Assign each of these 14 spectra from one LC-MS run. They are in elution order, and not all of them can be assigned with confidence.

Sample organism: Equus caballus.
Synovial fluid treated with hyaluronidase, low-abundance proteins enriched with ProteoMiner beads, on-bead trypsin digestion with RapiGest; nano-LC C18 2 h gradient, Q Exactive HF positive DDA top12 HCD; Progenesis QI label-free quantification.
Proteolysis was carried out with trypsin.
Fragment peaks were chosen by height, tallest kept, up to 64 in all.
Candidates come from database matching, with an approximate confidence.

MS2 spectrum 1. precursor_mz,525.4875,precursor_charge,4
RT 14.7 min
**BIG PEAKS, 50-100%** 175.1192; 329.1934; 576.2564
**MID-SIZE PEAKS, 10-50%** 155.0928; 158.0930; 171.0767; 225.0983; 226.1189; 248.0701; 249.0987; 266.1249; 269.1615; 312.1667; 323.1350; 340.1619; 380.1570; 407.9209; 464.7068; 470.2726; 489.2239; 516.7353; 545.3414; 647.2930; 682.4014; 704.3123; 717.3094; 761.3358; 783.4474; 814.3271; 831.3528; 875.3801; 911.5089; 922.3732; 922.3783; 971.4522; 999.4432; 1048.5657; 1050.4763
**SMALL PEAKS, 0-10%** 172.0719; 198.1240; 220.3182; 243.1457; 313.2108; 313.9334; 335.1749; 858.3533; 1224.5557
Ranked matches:
1. RR(cit)EC(cam)NNPAPQNGGASC(cam)PGR: 0.75
2. R(cit)REC(cam)NNPAPQNGGASC(cam)PGR: 0.05
3. RREC(cam)N(deam)NPAPQNGGASC(cam)PGR: 0.05
Localization is not certain.
Protein's organism: Equus caballus
Matched peaks, taking the likeliest candidate:
158.0930 → y1-NH3
172.0719 → int(NG)
175.1192 → y1
198.1240 → int(PQ-CO)
226.1189 → int(PQ)
248.0701 → int(SC(cam))
312.1667 → y3-NH3
329.1934 → y3
340.1619 → int(PQN)
464.7068 → b7(2+)
489.2239 → y4
576.2564 → y5
647.2930 → y6
704.3123 → y7
717.3094 → b5
761.3358 → y8
814.3271 → b6-NH3
831.3528 → b6
858.3533 → y9-NH3
875.3801 → y9
971.4522 → a8
999.4432 → b8
1224.5557 → b10

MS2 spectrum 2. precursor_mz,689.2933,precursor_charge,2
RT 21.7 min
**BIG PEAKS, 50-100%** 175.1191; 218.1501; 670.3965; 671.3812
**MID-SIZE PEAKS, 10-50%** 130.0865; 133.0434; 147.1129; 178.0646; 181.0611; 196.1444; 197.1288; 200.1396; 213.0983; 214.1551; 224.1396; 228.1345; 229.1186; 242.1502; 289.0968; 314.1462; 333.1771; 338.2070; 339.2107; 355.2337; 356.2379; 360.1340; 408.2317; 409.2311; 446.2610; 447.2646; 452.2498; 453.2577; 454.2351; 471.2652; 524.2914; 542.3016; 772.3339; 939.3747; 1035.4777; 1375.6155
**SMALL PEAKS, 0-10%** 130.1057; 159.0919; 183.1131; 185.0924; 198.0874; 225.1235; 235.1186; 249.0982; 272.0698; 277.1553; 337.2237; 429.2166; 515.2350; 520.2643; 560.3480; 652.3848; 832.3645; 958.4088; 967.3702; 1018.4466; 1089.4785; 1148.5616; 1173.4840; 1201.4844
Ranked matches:
1. C(cam)QAWAAQEPHR, carrying an aluminium ion in place of three protons (+23.958 Da) at an undetermined site: 0.90
Protein's organism: Equus caballus
Matched peaks:
133.0434 → a1
159.0919 → W immonium
175.1191 → y1
272.0698 → b2-NH3
289.0968 → b2
360.1340 → b3
409.2311 → y3
832.3645 → y7
1018.4466 → y8
1089.4785 → y9

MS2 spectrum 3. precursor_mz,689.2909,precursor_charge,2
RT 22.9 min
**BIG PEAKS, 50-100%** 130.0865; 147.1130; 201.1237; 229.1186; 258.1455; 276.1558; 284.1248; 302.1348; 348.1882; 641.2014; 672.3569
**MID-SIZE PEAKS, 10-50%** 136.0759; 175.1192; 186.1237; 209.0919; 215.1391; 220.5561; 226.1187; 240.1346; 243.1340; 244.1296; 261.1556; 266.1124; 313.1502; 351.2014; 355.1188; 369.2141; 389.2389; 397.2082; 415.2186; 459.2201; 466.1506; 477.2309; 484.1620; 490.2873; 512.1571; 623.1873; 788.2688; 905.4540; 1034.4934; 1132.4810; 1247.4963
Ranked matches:
1. KDDEEFIESNK, carrying an aluminium ion in place of three protons (+23.958 Da) at an undetermined site: 0.90
Protein's organism: Equus caballus
Matched peaks:
130.0865 → y1-NH3
147.1130 → y1
226.1187 → b2-H2O
244.1296 → b2
261.1556 → y2
348.1882 → y3
355.1188 → a3
459.2201 → y4-H2O
477.2309 → y4
484.1620 → a4
512.1571 → b4
623.1873 → b5-H2O
641.2014 → b5
788.2688 → b6

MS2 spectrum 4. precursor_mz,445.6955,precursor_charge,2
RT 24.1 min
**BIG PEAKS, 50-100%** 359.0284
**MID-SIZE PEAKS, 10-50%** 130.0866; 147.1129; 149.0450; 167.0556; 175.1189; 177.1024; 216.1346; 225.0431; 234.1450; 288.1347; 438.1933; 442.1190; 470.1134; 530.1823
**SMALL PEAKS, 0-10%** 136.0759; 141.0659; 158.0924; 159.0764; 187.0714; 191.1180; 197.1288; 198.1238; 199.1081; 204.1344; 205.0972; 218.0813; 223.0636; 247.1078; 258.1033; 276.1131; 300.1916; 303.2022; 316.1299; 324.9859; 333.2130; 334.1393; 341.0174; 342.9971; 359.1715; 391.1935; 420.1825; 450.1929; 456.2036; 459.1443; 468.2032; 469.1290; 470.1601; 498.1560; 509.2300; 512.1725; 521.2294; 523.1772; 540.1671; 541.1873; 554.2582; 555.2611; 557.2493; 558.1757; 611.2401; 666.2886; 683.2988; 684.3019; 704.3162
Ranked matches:
1. ADFAEVSK with an aluminium ion in place of three protons (+23.958 Da); the site is not settled: 0.90
Protein's organism: Equus caballus
Matched peaks:
130.0866 → y1-NH3
147.1129 → y1
159.0764 → a2
187.0714 → b2
216.1346 → y2-H2O
234.1450 → y2
316.1299 → b3-H2O
333.2130 → y3
334.1393 → b3
468.2032 → y4-H2O
530.1823 → a5
540.1671 → b5-H2O
557.2493 → y5
558.1757 → b5
704.3162 → y6

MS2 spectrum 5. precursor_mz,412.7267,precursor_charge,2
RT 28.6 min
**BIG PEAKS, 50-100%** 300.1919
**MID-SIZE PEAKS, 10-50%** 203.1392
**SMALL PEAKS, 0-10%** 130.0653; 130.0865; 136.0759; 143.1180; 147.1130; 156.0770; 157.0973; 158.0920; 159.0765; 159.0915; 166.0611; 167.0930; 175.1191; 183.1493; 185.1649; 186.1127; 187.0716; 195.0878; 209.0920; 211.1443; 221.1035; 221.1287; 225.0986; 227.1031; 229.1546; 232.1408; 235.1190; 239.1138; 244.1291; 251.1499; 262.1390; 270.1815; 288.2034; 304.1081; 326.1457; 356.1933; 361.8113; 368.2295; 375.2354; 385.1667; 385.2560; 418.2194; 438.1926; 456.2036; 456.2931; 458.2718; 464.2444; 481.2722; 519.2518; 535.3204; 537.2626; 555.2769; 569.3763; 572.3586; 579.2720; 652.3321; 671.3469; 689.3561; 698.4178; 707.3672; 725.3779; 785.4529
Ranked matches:
1. VGLVAVDK and an aluminium ion in place of three protons (+23.958 Da), position not fixed by the fragments: 0.40
Matched peaks:
130.0865 → y1-NH3
147.1130 → y1
157.0973 → b2
270.1815 → b3
385.1667 → y3
438.1926 → y4-H2O
456.2036 → y4
537.2626 → y5-H2O
555.2769 → y5
707.3672 → y7-H2O
725.3779 → y7

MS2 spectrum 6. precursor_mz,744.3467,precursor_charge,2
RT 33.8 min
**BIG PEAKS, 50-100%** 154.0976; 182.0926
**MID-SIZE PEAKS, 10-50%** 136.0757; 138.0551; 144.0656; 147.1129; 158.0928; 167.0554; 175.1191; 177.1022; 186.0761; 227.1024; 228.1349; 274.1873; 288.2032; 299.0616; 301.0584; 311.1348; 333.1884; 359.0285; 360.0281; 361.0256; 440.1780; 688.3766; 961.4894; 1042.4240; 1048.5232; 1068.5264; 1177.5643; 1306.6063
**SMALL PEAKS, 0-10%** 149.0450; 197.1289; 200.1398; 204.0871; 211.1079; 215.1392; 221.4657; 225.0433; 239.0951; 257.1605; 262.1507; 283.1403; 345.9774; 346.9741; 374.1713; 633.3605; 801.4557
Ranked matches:
1. QAE(-h2o)ESC(cam)LQNLASR: 0.30
Matched peaks:
158.0928 → y1-NH3
175.1191 → y1
182.0926 → b2-H2O
262.1507 → y2
283.1403 → a3
311.1348 → b3
333.1884 → y3
440.1780 → b4
688.3766 → y6
801.4557 → y7
961.4894 → y8
1042.4240 → b9
1048.5232 → y9
1177.5643 → y10

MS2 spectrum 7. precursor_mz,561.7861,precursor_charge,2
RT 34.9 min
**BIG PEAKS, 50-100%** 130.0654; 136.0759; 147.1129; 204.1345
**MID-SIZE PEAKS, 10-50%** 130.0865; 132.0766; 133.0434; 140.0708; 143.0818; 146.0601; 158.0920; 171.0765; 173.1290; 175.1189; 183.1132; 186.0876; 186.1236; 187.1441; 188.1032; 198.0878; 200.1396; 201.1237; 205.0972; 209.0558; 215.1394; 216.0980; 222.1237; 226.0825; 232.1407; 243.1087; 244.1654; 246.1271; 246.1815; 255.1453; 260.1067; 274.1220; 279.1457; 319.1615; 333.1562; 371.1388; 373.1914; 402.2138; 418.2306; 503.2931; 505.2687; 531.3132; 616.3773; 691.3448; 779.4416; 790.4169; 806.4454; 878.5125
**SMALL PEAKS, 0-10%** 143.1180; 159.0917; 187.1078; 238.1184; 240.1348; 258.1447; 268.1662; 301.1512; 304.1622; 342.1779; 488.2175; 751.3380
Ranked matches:
1. FGQVC(cam)LVDGK: 0.99
Chemical formula: C49H79N13O15S
Monoisotopic mass: 1121.5539 Da
Backbone bonds with an ion: 8 of 9
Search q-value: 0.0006
Protein's organism: Equus caballus
Order not shown by the fragments: F1-G2
Matched peaks:
130.0865 → y1-NH3
133.0434 → C(cam) immonium
147.1129 → y1
186.1236 → y2-H2O
187.1078 → y2-NH3
204.1345 → y2
205.0972 → b2
301.1512 → y3-H2O
319.1615 → y3
333.1562 → b3
373.1914 → int(VC(cam)L)
418.2306 → y4
488.2175 → int(C(cam)LVD)
531.3132 → y5
691.3448 → y6
790.4169 → y7

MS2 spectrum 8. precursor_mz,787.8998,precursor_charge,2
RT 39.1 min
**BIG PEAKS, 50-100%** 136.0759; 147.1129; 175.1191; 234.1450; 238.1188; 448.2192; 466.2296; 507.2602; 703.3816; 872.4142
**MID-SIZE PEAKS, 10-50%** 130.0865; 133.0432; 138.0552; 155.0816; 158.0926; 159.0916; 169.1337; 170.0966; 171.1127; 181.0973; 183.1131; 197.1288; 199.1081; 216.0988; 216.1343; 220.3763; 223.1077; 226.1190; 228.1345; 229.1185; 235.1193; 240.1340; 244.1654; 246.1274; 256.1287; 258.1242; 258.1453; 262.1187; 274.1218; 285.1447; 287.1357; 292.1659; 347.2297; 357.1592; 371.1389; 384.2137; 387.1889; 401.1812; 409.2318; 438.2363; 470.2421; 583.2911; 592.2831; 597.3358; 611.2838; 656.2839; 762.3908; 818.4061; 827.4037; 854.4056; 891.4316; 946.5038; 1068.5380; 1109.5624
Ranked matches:
1. EVGPT(-h2o)YKDPVC(cam)LSK: 0.80
2. E(-h2o)VGPTYKDPVC(cam)LSK: 0.05
Localization is not certain.
Protein's organism: Equus caballus
Matched peaks, taking the likeliest candidate:
130.0865 → y1-NH3
133.0432 → C(cam) immonium
136.0759 → Y immonium
147.1129 → y1
155.0816 → int(GP)
169.1337 → int(PV-CO)
181.0973 → int(PT(-h2o))
197.1288 → int(PV)
216.1343 → y2-H2O
229.1185 → b2
234.1450 → y2
238.1188 → int(GPT(-h2o))
246.1274 → int(C(cam)L-CO)
258.1453 → a3
274.1218 → int(C(cam)L)
292.1659 → int(YK)
347.2297 → y3
357.1592 → int(PVC(cam))
401.1812 → int(GPT(-h2o)Y)
438.2363 → a5
448.2192 → b5-H2O
466.2296 → b5
470.2421 → int(PVC(cam)L)
507.2602 → y4
611.2838 → b6-H2O
703.3816 → y6
818.4061 → y7
854.4056 → b8-H2O
872.4142 → b8
946.5038 → y8
1068.5380 → b10
1109.5624 → y9

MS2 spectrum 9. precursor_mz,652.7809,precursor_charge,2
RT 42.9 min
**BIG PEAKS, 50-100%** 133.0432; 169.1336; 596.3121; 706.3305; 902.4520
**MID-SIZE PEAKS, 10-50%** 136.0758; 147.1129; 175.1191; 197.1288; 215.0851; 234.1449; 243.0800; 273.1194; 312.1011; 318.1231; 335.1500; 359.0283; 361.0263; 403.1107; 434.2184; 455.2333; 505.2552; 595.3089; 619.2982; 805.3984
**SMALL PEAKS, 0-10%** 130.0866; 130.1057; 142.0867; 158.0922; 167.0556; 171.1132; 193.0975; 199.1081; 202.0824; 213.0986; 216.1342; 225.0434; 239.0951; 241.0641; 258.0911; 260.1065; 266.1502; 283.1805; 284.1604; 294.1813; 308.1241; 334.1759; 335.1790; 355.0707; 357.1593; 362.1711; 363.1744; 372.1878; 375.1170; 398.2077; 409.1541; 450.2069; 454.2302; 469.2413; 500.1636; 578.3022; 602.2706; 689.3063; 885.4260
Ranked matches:
1. C(pyrocam)VC(cam)PVSNAVC(cam)R: 0.75
Matched peaks:
133.0432 → C(cam) immonium
158.0922 → y1-NH3
175.1191 → y1
215.0851 → a2
243.0800 → b2
266.1502 → int(PVS-H2O)
273.1194 → int(SNA)
284.1604 → int(PVS)
318.1231 → y2-NH3
335.1500 → y2
357.1593 → int(VC(cam)P)
372.1878 → int(VSNA)
375.1170 → a3
403.1107 → b3
434.2184 → y3
469.2413 → int(PVSNA)
500.1636 → b4
505.2552 → y4
602.2706 → y5-NH3
619.2982 → y5
689.3063 → y6-NH3
706.3305 → y6
805.3984 → y7
885.4260 → y8-NH3
902.4520 → y8

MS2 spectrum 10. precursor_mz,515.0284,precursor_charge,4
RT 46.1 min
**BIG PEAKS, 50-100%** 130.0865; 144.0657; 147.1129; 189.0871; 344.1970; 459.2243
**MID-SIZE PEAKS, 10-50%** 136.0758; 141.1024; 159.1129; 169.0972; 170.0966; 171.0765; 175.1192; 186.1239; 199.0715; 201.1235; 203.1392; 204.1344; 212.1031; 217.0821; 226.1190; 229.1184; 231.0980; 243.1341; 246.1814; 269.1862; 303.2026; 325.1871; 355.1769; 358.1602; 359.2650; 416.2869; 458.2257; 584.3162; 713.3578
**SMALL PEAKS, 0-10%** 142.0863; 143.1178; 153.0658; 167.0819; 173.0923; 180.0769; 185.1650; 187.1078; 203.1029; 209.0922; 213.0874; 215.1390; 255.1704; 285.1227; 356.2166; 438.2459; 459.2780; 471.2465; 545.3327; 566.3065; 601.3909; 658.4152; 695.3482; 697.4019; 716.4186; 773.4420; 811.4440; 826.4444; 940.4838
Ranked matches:
1. DTEGLRQELNKDLELVK(cam): 0.35
Matched peaks:
186.1239 → y1-H2O
187.1078 → y1-NH3
189.0871 → a2
199.0715 → b2-H2O
204.1344 → y1
217.0821 → b2
303.2026 → y2
356.2166 → int(LEL)
358.1602 → int(DLE)
416.2869 → y3
471.2465 → int(DLEL)
545.3327 → y4
658.4152 → y5
773.4420 → y6

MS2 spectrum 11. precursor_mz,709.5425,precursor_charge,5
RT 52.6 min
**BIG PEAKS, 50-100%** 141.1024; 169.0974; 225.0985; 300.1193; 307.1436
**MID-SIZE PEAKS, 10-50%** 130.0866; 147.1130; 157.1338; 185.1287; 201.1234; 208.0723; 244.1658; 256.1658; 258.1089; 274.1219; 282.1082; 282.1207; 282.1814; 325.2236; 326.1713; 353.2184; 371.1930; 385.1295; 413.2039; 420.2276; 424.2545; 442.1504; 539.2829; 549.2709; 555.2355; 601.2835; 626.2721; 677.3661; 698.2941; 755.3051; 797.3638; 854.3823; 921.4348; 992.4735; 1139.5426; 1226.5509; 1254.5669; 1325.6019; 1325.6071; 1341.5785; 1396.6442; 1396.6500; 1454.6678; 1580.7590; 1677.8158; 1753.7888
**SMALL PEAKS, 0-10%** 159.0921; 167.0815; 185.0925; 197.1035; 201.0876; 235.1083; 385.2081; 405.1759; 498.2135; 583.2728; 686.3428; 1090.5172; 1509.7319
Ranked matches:
1. (cam)-SHC(cam)IAEVKEDDLPSDLPALAADFAEDKEIC(cam)K: 0.55
2. SH(cam)C(cam)IAEVKEDDLPSDLPALAADFAEDKEIC(cam)K: 0.15
Localization is not certain.
Matched peaks, taking the likeliest candidate:
130.0866 → y1-NH3
147.1130 → y1
256.1658 → int(ALA)
258.1089 → int(AAD)
282.1082 → int(PSD-H2O)
282.1207 → b2
282.1814 → int(LPA)
300.1193 → int(PSD)
307.1436 → y2
326.1713 → int(DLP)
353.2184 → int(PALA)
371.1930 → int(LAAD)
405.1759 → int(AADF)
413.2039 → int(DLPS)
420.2276 → y3
424.2545 → int(PALAA)
442.1504 → b3
539.2829 → int(PALAAD)
549.2709 → y4
555.2355 → b4
626.2721 → b5
677.3661 → y5
854.3823 → b7
921.4348 → y7
992.4735 → y8
1139.5426 → y9
1226.5509 → b10
1254.5669 → y10
1325.6019 → y11
1341.5785 → b11
1396.6442 → y12
1454.6678 → b12
1509.7319 → y13
1580.7590 → y14
1677.8158 → y15

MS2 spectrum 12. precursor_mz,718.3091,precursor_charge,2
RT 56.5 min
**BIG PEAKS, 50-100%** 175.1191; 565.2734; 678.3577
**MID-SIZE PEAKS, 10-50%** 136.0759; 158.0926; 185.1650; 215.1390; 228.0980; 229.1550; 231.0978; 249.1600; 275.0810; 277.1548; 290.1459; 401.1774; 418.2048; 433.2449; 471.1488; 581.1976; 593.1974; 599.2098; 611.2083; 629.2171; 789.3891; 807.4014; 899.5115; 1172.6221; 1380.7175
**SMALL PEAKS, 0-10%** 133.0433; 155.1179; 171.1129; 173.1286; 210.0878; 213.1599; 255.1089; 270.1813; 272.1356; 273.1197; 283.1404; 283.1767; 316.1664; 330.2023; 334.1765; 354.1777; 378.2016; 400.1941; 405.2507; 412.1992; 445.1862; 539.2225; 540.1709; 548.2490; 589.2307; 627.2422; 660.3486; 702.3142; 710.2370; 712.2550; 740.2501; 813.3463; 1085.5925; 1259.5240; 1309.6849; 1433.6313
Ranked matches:
1. ASSIMDELFQDR + an aluminium ion in place of three protons (+23.958 Da) (site open): 0.90
Protein's organism: Equus caballus
Matched peaks:
158.0926 → y1-NH3
175.1191 → y1
228.0980 → b3-H2O
272.1356 → y2-H2O
273.1197 → y2-NH3
290.1459 → y2
400.1941 → y3-H2O
401.1774 → y3-NH3
418.2048 → y3
471.1488 → int(SIMD(al))
548.2490 → y4-NH3
565.2734 → y4
611.2083 → b6-H2O
629.2171 → b6
660.3486 → y5-H2O
678.3577 → y5
740.2501 → b7-H2O
789.3891 → y6-H2O
807.4014 → y6
1259.5240 → y10-H2O

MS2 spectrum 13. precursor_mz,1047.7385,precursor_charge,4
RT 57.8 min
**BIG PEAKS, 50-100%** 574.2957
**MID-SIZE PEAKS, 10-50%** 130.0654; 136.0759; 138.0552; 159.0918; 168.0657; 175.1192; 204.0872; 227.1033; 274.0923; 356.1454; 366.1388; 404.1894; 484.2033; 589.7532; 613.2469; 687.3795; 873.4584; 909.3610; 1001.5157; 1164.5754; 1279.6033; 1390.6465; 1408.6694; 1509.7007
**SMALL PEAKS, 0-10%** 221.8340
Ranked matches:
1. C(cam)REQ(-nh3)QSHLSSIVTPEEQEFVNNNAQDYQWIGLNDR: 0.20
2. C(cam)REQQ(-nh3)SHLSSIVTPEEQEFVNNNAQDYQWIGLNDR: 0.20
Localization is not certain.
Matched peaks, taking the likeliest candidate:
136.0759 → Y immonium
159.0918 → W immonium
175.1192 → y1
227.1033 → int(PE)
356.1454 → int(PEE)
404.1894 → y3
484.2033 → int(PEEQ)
574.2957 → y5
589.7532 → b10-H2O(2+)
613.2469 → int(PEEQE)
687.3795 → y6
873.4584 → y7
909.3610 → b7
1001.5157 → y8
1164.5754 → y9
1279.6033 → y10
1390.6465 → y23(2+)
1408.6694 → b12
1509.7007 → b13

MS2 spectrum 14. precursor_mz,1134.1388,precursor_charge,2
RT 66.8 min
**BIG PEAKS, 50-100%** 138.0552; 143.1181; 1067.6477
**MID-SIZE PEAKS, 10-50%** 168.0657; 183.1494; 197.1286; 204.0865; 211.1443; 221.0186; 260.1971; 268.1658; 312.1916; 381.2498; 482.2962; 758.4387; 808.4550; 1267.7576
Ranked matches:
1. (cam)-IPITC(cam)TASVSLPVIGQVVDLK: 0.40
Matched peaks:
143.1181 → a1
183.1494 → int(PI-CO)
197.1286 → int(PV)
211.1443 → int(PI)
260.1971 → y2
268.1658 → b2
312.1916 → int(PIT)
381.2498 → b3
482.2962 → b4
758.4387 → y7
1067.6477 → y10
1267.7576 → y12